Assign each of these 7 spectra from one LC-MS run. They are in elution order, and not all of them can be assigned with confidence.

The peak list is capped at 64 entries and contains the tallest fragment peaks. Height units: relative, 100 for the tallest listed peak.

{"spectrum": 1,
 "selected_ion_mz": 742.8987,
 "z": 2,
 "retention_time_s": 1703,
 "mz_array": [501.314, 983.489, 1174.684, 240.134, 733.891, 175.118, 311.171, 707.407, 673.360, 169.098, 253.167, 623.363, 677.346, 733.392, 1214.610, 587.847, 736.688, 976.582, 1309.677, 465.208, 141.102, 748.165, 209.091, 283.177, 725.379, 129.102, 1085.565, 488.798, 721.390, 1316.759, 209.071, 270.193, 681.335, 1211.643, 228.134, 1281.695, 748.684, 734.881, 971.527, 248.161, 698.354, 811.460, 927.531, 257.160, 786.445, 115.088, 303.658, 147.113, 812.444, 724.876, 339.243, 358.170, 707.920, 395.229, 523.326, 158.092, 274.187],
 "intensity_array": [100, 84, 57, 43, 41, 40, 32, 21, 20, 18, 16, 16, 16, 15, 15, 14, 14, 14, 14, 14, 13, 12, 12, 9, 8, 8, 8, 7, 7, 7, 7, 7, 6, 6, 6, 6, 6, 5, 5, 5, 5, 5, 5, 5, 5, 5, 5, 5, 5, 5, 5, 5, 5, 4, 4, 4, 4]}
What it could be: {"LRENGGAIGDVQVR as its M+1 isotope": "probable"}
Fragment annotation:
175.118	y1 +R
274.187	y2 +V
501.314	y4 +VQ
673.360	y6 +GD
786.445	y7 +I
971.527	y10 +GGA
1085.565	y11 +N
1214.610	y12 +E
270.193	b2 +LR
698.354	b7
983.489	b10 +IGD
1309.677	b13 +VQV
158.092	y1-17
257.160	y2-17
677.346	y13-17^2+
253.167	b2-17
681.335	b7-17
1281.695	a13
733.392	parent-18^2+
733.891	parent-17^2+
228.134	int VQ

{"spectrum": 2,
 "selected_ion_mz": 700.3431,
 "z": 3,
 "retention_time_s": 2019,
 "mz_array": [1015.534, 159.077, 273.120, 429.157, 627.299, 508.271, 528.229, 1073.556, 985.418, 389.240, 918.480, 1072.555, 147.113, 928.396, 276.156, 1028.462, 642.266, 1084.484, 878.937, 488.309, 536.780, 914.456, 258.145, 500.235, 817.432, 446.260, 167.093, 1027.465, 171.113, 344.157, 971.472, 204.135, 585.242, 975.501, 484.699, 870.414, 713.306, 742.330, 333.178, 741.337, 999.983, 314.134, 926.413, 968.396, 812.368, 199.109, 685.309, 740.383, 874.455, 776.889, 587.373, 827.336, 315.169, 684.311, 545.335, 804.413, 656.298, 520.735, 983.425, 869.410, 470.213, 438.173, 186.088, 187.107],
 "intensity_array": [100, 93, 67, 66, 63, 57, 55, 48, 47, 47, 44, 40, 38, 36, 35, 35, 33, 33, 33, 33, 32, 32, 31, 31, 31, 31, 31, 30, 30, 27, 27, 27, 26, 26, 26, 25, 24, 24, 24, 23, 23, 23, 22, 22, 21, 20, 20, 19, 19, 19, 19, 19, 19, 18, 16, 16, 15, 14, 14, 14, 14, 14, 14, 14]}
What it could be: {"TGNAGFH(cam)QDVPTDDVVIEK": "possible", "TGNAGFHQD(cam)VPTDDVVIEK": "unlikely"}
The doubt is over which residue is modified.
Fragment annotation, assuming the first:
147.113	y1 +K
276.156	y2 +E
389.240	y3 +I
488.309	y4 +V
587.373	y5 +V
817.432	y7 +DD
918.480	y8 +T
1015.534	y9 +P
508.271	y9^2+
159.077	b2 +TG
273.120	b3 +N
344.157	b4 +A
742.330	b7 +GFH(cam)
985.418	b9 +QD
1084.484	b10 +V
258.145	y2-18
968.396	b9-17
484.699	b9-17^2+
314.134	int PTD
438.173	int H(cam)QD
470.213	int FH(cam)Q
528.229	int PTDDV
585.242	int FH(cam)QD
627.299	int PTDDVV

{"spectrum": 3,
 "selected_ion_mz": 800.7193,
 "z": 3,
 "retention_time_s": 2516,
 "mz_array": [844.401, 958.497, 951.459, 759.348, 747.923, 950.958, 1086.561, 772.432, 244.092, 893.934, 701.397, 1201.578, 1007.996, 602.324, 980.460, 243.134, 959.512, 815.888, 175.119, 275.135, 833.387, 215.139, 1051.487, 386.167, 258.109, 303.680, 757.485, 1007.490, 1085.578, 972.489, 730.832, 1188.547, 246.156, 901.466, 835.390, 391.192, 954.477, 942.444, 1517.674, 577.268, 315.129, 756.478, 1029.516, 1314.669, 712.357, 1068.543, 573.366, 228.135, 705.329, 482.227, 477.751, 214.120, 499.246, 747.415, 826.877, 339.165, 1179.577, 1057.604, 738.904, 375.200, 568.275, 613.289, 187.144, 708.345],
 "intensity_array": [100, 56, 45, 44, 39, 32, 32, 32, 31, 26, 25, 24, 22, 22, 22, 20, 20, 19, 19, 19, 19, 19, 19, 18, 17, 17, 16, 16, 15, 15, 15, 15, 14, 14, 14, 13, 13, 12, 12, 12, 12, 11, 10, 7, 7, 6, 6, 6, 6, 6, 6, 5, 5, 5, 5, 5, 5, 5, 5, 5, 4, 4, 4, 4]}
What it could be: {"AADQLNVGLAGGGTHAFQQWSDR as its M+1 isotope": "likely", "AADQLN(deam)VGLAGGGTHAFQQWSDR": "unlikely"}
Either deamidation, or the instrument picked a heavier isotope.
Fragment annotation, assuming the first:
175.119	y1 +R
1517.674	y14
759.348	y14^2+
815.888	y15^2+ +L
844.401	y16^2+ +G
893.934	y17^2+ +V
950.958	y18^2+ +N
1007.490	y19^2+ +L
258.109	b3 +AAD
386.167	b4 +Q
499.246	b5 +L
613.289	b6 +N
712.357	b7 +V
835.390	y16-18^2+
942.444	y18-17^2+
482.227	b5-17
708.345	b16-18^2+
315.129	int ADQ
951.459	y18^2+ M+1
1007.996	y19^2+ M+1

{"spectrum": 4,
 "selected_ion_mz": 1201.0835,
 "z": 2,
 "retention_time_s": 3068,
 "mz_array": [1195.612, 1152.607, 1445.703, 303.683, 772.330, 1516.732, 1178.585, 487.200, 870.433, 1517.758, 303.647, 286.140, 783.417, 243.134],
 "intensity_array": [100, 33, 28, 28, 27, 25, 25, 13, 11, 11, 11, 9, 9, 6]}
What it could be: {"IEEDLGDIASYPGK(carb)SAFYNLR": "possible"}
Fragment annotation:
783.417	y6
870.433	y7 +S
1195.612	y10 +PGK(carb)
1445.703	y12 +SY
1516.732	y13 +A
243.134	b2 +IE
487.200	b4 +ED
772.330	b7 +LGD
1178.585	y10-17
286.140	int DLG

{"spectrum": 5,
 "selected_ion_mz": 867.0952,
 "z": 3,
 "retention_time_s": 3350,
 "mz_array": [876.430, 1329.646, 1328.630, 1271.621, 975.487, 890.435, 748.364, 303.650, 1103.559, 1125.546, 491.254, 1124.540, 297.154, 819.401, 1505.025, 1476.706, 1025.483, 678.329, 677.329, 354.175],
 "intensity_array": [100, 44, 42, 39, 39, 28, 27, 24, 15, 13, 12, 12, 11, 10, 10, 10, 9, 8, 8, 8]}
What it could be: {"(carb)-VRTYGAAAGYAFGPAQVGAAWTQSR": "unlikely"}
Fragment annotation:
491.254	y4
677.329	y5 +W
748.364	y6 +A
819.401	y7 +A
876.430	y8 +G
975.487	y9 +V
1103.559	y10 +Q
890.435	b9
1124.540	b11 +YA
1271.621	b12 +F
1328.630	b13 +G
297.154	int PAQ
354.175	int GPAQ
1125.546	b11 M+1

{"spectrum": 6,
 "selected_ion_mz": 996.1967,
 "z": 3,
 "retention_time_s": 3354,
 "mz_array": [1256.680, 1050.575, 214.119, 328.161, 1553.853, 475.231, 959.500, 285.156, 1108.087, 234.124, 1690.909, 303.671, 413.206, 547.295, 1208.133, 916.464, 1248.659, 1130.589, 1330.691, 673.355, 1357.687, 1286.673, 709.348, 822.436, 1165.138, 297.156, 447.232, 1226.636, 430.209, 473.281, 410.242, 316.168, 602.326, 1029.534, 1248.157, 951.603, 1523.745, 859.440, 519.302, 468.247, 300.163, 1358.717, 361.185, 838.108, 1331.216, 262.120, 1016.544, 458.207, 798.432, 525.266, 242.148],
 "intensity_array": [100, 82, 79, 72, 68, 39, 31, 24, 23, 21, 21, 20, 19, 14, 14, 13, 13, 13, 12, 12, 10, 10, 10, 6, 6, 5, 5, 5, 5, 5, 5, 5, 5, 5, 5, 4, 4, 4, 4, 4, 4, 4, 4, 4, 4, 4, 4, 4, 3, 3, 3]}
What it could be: {"(carb)-AVNFPSIDPAQLHPVAGVTLGWAEANIR": "probable"}
Fragment annotation:
473.281	y4
602.326	y5 +E
673.355	y6 +A
859.440	y7 +W
916.464	y8 +G
1029.534	y9 +L
1130.589	y10 +T
1286.673	y12 +GV
1553.853	y15 +PVA
1690.909	y16 +H
1050.575	y20^2+
1108.087	y21^2+ +D
1208.133	y23^2+ +SI
1256.680	y24^2+ +P
214.119	b2 +(carb)-AV
328.161	b3 +N
475.231	b4 +F
1248.157	y24-17^2+
458.207	b4-17
1248.659	b24-18^2+
300.163	a3
447.232	a4
234.124	int NF-28
242.148	int QL
262.120	int NF
297.156	int PAQ
361.185	int VNF
410.242	int PAQL
413.206	int PSID
547.295	int PAQLH

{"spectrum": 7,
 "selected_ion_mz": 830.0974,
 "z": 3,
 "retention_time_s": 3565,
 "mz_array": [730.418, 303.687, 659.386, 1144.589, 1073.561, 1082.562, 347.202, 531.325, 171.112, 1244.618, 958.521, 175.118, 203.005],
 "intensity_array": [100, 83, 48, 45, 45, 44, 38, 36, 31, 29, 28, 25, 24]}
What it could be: no reliable match

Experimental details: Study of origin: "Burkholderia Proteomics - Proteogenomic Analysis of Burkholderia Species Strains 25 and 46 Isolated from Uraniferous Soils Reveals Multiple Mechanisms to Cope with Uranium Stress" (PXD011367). This one is from Burkholderia sp. H5.7(2011). Sample details: strain: SRS-46; genome: SAMN08567954; material: cells; treatment: uranyl nitrate; dose: 1000 µM uranium; time: 1 day; medium: 4 M medium with 0.04% yeast extract. The protein sample was treated with trypsin for digestion. The mass spectrometer used for acquisition was Q Exactive.